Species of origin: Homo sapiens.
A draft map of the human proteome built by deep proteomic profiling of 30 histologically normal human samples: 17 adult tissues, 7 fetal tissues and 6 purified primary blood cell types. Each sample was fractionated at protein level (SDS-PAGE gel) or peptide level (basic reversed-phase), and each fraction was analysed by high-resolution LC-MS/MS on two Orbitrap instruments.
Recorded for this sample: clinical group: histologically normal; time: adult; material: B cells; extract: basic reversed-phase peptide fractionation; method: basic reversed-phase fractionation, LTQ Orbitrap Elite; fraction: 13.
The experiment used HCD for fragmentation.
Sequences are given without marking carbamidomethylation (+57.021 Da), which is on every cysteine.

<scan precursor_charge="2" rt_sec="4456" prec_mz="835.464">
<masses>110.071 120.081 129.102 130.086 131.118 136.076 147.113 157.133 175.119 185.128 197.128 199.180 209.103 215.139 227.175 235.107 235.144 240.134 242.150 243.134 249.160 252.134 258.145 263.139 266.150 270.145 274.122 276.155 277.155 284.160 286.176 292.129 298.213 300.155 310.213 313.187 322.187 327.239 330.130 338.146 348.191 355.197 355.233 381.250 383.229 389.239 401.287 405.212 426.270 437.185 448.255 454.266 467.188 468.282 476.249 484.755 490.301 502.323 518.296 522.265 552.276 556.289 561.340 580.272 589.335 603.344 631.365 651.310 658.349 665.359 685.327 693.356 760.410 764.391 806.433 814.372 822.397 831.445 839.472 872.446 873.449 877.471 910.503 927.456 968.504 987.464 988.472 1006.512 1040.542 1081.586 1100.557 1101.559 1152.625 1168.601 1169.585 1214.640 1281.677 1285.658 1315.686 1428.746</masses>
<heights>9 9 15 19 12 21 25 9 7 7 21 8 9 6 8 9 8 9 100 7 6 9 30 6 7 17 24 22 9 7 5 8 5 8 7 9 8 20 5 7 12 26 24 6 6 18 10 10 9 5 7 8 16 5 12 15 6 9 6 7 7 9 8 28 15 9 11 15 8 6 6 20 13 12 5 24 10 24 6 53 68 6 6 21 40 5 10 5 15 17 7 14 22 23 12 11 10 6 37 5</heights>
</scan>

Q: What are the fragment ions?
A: Imm-H 110.071, y1-H2O 129.102, y1-NH3 130.086, Imm-Y 136.076, y1 147.113, b3 242.150, y2-H2O 258.145, y2 276.155, int(ALI) 298.213, int(AIH) 322.187, a4 327.239, int(AEE) 330.130, int(HAE) 338.146, int(IYA) 348.191, b4 355.233, y3 389.239, int(HAEE) 467.188, y8^2 484.755, a5 490.301, y4 502.323, b5 518.296, a6 561.340, b6 589.335, y5 631.365, y11^2 658.349, y6 760.410, y7 831.445, b8 839.472, y8 968.504, y9 1081.586, y10 1152.625, b11 1168.601, b12 1281.677, y11 1315.686

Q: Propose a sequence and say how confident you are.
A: GALIYAIHAEEILEK (99%)